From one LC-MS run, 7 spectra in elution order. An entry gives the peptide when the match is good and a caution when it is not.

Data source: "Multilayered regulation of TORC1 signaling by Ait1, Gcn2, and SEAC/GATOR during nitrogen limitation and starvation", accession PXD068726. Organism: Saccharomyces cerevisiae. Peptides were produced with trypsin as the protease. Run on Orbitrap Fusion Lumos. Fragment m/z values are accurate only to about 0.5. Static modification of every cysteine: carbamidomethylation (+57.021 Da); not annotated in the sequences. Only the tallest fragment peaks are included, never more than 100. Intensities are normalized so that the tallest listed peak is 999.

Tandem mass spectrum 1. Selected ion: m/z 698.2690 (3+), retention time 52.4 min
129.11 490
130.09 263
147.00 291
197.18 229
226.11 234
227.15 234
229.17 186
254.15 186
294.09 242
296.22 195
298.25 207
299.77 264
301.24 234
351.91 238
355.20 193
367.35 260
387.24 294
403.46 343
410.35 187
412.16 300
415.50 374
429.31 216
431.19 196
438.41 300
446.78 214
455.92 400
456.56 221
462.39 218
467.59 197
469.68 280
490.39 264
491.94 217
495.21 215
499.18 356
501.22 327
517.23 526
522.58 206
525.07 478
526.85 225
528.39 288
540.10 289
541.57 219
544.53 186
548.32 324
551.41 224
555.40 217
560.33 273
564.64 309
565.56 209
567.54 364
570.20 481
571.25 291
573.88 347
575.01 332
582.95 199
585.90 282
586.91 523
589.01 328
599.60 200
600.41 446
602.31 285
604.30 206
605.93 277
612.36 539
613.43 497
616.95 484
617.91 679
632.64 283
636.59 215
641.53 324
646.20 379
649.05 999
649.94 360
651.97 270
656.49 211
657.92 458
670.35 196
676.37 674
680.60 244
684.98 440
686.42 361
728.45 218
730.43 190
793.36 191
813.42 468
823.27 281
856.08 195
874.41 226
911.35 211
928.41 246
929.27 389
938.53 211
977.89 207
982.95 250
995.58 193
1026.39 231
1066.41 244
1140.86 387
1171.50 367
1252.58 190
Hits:
1. DNRDS(ph)DQDQDFSSAHM(ox)K isolated at M+1 [99%]
Monoisotopic mass: 2090.7637 Da | Backbone bonds with an ion: 9 of 16 | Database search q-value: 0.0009 | Neutral mass: 2091.785 Da (M+1 peak)
Fragment matches:
mz,ion
676.37,y6
129.11,y1-H2O
570.20,b5-H3PO4
600.41,b15+++
501.22,b4
147.00,y1
823.27,y7
928.41,b8-H3PO4
1066.41,y9
294.09,y2
1026.39,b8
938.53,y8
911.35,b7
431.19,y3

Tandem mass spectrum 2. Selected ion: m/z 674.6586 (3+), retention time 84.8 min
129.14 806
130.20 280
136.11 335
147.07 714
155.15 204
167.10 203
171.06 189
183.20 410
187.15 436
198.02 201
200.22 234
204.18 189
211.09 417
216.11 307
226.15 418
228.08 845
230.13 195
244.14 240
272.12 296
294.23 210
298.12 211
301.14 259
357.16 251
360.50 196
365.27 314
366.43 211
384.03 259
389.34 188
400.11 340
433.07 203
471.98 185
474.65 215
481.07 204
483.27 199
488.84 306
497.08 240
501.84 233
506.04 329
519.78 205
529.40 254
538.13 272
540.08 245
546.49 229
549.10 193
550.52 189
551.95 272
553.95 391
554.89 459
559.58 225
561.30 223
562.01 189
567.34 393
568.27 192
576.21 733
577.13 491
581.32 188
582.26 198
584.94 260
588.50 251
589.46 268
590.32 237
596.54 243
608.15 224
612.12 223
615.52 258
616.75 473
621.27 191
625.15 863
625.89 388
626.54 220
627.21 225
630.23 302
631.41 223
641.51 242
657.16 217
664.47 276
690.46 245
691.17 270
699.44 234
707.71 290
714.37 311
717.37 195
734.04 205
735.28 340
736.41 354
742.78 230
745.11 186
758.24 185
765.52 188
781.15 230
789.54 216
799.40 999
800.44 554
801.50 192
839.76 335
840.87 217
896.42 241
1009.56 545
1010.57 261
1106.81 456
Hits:
1. LNTS(ph)GSSTSPPLPSHLAM(ox)K isolated at M+1 [35%]
2. LNT(ph)SGSSTSPPLPSHLAM(ox)K isolated at M+1 [30%]
3. LNTSGSSTS(ph)PPLPSHLAM(ox)K isolated at M+1 [20%]
4. LNTSGS(ph)STSPPLPSHLAM(ox)K isolated at M+1 [5%]
These differ only in where the modification sits.
Neutral mass: 2020.954 Da (M+1 peak)
Fragment matches, assuming the first:
mz,ion
799.40,y7
228.08,b2
129.14,y1-H2O
147.07,y1
800.44,y7 isotope
1009.56,y9
211.09,b2-NH3
183.20,y3++
553.95,y10++
735.28,y14++
365.27,y3
1010.57,y9 isotope
301.14,a3
294.23,y2

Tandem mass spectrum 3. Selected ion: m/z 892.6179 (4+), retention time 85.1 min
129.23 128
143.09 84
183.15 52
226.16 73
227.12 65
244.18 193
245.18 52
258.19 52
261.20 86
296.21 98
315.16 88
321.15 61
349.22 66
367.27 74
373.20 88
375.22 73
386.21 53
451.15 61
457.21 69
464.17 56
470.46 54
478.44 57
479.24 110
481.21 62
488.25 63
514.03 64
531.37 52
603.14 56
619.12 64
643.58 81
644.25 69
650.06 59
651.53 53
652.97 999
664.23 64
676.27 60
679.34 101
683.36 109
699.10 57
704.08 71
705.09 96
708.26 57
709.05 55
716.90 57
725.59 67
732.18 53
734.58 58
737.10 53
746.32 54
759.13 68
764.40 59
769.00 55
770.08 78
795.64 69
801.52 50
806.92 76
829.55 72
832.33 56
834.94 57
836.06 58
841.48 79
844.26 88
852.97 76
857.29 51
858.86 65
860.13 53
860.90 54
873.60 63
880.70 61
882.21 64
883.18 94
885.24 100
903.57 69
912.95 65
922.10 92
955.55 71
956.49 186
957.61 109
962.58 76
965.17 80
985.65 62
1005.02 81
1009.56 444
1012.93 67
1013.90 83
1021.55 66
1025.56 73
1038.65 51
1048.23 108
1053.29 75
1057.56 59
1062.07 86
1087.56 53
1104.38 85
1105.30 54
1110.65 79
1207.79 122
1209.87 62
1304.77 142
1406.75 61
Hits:
1. AADQADESS(ph)PLLS(ph)PSNS(ph)NHPSEHPQQDLNNK [35%]
2. AADQADESS(ph)PLLS(ph)PS(ph)NSNHPSEHPQQDLNNK [15%]
3. AADQADES(ph)SPLLS(ph)PSNS(ph)NHPSEHPQQDLNNK [15%]
4. AADQADESS(ph)PLLS(ph)PSNSNHPS(ph)EHPQQDLNNK [5%]
These differ only in where the modification sits.
Neutral mass: 3566.442 Da
Fragment matches, assuming the first:
mz,ion
244.18,y2-NH3
956.49,y8
129.23,y1-H2O
479.24,y8++
683.36,b7-H2O
957.61,y8 isotope
1062.07,y18++
261.20,y2
1104.38,y28+++
143.09,b2
1013.90,y17++
643.58,y17-H3PO4+++
841.48,y7-H2O
375.22,y3
457.21,b5
912.95,y15++
488.25,y4
1406.75,y12
386.21,b4
258.19,b3
857.29,b9-H3PO4

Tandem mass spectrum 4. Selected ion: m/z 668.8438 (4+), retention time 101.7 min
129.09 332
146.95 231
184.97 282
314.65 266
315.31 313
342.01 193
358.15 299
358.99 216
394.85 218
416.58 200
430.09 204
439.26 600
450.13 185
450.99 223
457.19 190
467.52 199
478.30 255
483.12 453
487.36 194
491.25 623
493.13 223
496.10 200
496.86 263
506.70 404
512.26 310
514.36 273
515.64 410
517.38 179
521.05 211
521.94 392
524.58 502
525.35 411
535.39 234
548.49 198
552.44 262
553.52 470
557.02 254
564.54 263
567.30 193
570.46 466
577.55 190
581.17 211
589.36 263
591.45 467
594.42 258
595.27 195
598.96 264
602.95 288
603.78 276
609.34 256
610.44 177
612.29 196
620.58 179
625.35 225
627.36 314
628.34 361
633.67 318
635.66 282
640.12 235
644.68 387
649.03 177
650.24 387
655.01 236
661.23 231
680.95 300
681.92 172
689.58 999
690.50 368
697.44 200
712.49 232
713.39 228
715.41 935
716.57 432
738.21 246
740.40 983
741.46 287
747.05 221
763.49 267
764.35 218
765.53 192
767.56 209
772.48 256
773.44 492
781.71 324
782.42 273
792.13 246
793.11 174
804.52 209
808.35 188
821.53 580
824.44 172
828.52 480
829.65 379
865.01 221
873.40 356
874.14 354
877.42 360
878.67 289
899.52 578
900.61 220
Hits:
1. DREILLHNGPYS(ph)PSLALSHGLSSK isolated at M+1 [90%]
Monoisotopic mass: 2670.3167 Da | Backbone bonds with an ion: 10 of 23 | Neutral mass: 2671.346 Da (M+1 peak)
Fragment matches:
mz,ion
689.58,b12-H3PO4++
740.40,b6
715.41,y7
491.25,y5
439.26,b7++
899.52,y9
828.52,y8
716.57,y7 isotope
628.34,y6
877.42,b7
129.09,y1-H2O
627.36,b5
741.46,b6 isotope
514.36,b4
598.96,y12++ or y17+++
609.34,b5-H2O
655.01,b11++
900.61,y9 isotope

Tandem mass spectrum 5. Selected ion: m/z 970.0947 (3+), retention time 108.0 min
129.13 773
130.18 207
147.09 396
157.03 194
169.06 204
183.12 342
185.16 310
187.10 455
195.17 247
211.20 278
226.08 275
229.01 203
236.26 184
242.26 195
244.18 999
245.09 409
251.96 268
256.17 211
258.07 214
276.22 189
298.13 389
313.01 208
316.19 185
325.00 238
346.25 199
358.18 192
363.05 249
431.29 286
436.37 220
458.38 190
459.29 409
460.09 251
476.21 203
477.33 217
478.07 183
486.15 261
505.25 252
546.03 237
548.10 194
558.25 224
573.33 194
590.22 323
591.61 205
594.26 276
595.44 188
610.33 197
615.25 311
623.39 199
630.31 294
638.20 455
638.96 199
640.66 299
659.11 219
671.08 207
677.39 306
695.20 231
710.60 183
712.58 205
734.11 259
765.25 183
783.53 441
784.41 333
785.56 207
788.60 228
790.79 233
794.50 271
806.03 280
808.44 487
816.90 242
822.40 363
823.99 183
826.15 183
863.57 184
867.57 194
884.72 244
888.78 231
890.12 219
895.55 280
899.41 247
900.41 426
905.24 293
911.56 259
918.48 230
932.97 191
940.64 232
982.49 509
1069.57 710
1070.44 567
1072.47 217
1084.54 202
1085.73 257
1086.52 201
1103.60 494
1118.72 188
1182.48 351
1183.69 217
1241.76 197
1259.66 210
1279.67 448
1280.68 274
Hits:
1. EPLHYYDANSS(ph)PSSPLSSSMSNISEK isolated at M+1 [50%]
2. EPLHYYDANSSPSS(ph)PLSSSMSNISEK isolated at M+1 [20%]
3. EPLHYYDANS(ph)SPSSPLSSSMSNISEK isolated at M+1 [20%]
4. EPLHYYDANSSPS(ph)SPLSSSMSNISEK isolated at M+1 [5%]
These differ only in where the modification sits.
Neutral mass: 2907.262 Da (M+1 peak)
Fragment matches, assuming the first:
mz,ion
129.13,y1-H2O
1069.57,y10
1070.44,y10 isotope
982.49,y9
1103.60,b9
808.44,y7
1279.67,y12
900.41,b7-H2O
459.29,b4-H2O or y4-NH3
147.09,y1
1182.48,y11
590.22,y5
677.39,y6
630.31,b11-H3PO4++
895.55,y8
1280.68,y12 isotope
363.05,y3
918.48,b7
477.33,b4
1259.66,b11-H3PO4
476.21,y4
346.25,y3-NH3
573.33,y5-NH3
276.22,y2
863.57,b15++

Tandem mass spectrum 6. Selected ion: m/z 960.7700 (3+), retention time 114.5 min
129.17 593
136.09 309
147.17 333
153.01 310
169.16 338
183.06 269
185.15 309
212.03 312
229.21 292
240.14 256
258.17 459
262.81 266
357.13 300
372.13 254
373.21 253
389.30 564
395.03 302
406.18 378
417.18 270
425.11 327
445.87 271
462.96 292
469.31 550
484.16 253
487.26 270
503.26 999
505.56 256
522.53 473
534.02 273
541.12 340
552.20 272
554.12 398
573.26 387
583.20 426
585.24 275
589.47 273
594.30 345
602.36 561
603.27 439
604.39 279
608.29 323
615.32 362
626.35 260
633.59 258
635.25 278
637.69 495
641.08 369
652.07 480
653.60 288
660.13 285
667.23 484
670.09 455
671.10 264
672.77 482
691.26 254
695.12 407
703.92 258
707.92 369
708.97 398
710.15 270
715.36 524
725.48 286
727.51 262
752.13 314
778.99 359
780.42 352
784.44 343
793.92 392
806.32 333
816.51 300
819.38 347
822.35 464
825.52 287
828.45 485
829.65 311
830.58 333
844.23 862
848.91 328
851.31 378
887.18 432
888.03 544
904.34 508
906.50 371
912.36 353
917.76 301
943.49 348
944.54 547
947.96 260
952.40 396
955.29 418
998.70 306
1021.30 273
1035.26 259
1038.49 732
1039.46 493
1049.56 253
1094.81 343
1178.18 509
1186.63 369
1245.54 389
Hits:
1. DNDSHTGLDT(ph)PNSNSTSLDILVNNQK isolated at M+1 [70%]
2. DNDSHTGLDTPNSNSTS(ph)LDILVNNQK isolated at M+1 [10%]
3. DNDSHTGLDTPNS(ph)NSTSLDILVNNQK isolated at M+1 [5%]
4. DNDSHTGLDTPNSNS(ph)TSLDILVNNQK isolated at M+1 [5%]
These differ only in where the modification sits.
Neutral mass: 2879.288 Da (M+1 peak)
Fragment matches, assuming the first:
mz,ion
503.26,y4
389.30,y3
602.36,y5
715.36,y6
828.45,y7
955.29,b9
912.36,b17++
943.49,y8
147.17,y1
585.24,y5-NH3
552.20,b5-NH3
372.13,y3-NH3

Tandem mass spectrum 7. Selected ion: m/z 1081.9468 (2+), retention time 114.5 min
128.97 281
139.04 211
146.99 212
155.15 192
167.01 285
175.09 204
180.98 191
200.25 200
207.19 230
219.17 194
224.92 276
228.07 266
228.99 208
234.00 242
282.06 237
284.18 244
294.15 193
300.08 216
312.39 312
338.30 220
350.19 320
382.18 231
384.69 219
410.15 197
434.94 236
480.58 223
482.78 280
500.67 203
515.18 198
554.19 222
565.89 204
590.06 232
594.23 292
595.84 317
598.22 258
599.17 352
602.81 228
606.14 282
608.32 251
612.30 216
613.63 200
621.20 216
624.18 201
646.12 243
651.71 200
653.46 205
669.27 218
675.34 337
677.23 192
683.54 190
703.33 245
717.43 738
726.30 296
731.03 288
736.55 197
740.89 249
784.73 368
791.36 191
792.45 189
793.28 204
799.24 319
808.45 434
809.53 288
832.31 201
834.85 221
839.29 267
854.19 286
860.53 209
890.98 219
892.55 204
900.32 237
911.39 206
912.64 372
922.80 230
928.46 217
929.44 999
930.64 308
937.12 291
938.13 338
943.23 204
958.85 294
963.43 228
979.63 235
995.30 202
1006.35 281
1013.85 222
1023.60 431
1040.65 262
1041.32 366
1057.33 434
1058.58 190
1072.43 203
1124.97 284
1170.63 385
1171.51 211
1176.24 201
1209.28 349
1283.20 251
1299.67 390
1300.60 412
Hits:
1. S(ph)YSPN(deam)AYEIQPDYSEYR [60%]
2. SYS(ph)PNAYEIQPDYSEYR isolated at M+1 [10%]
3. S(ph)YSPNAYEIQPDYSEYR isolated at M+1 [10%]
Neutral mass: 2161.879 Da
Fragment matches, assuming the first:
mz,ion
929.44,y7
717.43,y5
1057.33,y8
1299.67,y10
1170.63,y9
554.19,y4
338.30,y2
612.30,b5-H2O
1171.51,y9 isotope
175.09,y1
832.31,y6
515.18,b4